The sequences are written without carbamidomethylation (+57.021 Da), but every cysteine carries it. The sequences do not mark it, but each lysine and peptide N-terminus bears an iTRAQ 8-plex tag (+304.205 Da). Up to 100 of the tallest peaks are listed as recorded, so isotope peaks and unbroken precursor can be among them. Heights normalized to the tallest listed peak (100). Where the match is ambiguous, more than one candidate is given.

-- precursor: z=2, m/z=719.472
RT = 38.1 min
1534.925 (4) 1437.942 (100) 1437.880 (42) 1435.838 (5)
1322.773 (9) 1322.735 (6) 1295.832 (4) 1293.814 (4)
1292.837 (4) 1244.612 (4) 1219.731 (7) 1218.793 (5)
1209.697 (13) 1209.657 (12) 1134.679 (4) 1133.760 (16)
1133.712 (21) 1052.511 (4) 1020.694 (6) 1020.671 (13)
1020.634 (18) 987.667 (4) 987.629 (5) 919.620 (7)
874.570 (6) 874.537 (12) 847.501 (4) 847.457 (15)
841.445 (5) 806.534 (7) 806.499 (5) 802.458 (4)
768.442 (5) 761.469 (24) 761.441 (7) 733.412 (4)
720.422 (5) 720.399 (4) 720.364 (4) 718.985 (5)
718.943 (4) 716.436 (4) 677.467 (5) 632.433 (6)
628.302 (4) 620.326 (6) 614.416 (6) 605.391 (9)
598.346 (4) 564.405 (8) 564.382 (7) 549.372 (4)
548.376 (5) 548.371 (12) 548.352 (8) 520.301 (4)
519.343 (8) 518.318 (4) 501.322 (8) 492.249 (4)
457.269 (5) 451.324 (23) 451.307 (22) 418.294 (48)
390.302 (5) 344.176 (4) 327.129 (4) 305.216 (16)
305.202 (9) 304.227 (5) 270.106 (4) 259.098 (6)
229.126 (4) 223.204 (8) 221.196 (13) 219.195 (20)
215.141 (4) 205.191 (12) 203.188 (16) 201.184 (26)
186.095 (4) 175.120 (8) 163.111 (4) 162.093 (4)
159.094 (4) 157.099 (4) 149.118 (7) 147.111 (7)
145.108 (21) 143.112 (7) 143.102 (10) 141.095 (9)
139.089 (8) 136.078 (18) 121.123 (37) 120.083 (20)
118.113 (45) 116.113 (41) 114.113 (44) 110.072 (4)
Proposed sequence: ITIEILK
Certainty: favoured
Could also be: ITLELLK - outside chance
Mass alone cannot separate the I and L versions.
Matched peaks (best match): b1 at 418.294, tag reporter at 118.113, tag reporter at 114.113, tag reporter at 116.113, b4 at 761.469, y1 at 451.324, y5-H2O++ at 451.307, whole tag at 305.216, y6 at 1020.671, y2 at 564.405, b2 at 519.343, y5 at 919.620, y4 at 806.534, b5 at 874.570, b3 at 632.433, b3-H2O at 614.416, b6 at 987.629, a1 at 390.302, TIEI internal at 457.269

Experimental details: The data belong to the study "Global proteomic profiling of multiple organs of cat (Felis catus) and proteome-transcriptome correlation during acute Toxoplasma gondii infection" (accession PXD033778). The sample was taken from Felis catus. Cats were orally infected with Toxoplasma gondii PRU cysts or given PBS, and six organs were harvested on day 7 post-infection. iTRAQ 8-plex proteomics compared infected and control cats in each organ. Experimental condition: time: 7 days post-infection. Proteins were proteolysed with trypsin. Which instrument? TripleTOF 5600.